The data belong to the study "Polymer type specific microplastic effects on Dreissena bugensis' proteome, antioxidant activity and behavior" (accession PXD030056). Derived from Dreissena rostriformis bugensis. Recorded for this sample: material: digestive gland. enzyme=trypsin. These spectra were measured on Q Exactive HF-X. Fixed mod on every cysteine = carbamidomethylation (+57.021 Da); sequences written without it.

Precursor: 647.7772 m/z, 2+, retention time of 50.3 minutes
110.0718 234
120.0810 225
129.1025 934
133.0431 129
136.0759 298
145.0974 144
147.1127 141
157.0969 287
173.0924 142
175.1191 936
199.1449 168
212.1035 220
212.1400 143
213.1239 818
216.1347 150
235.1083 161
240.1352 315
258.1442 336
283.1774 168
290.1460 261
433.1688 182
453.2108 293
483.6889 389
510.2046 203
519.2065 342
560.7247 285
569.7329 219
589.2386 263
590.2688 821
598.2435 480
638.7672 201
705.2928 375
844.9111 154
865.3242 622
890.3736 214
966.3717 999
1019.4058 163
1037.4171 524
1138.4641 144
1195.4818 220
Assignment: VGTATCDHYDR
Chance of being right: 0.99
Mods: only the fixed ones
Molecular formula: C52H79N17O20S
Precursor error: -0.7 ppm
Matched intensity: 81%
Backbone bonds with an ion: 10 of 10
Order taken from the database: none
Annotation:
| m/z | ion |
|---|---|
| 175.1191 | y1 |
| 290.1460 | y2 |
| 453.2108 | y3 |
| 865.3242 | y6 |
| 433.1688 | y6++ |
| 966.3717 | y7 |
| 483.6889 | y7++ |
| 1037.4171 | y8 |
| 519.2065 | y8++ |
| 1138.4641 | y9 |
| 569.7329 | y9++ |
| 1195.4818 | y10 |
| 598.2435 | y10++ |
| 157.0969 | b2 |
| 258.1442 | b3 |
| 590.2688 | b6 |
| 705.2928 | b7 |
| 560.7247 | b10++ |
| 1019.4058 | y8-H2O |
| 510.2046 | y8-H2O++ |
| 589.2386 | y10-H2O++ |
| 240.1352 | b3-H2O |
| 129.1025 | a2 |
| 638.7672 | precursor-H2O++ |
| 145.0974 | int TA-CO |
| 173.0924 | int TA |
| 110.0718 | imm H |
| 133.0431 | imm C(cam) |
| 136.0759 | imm Y |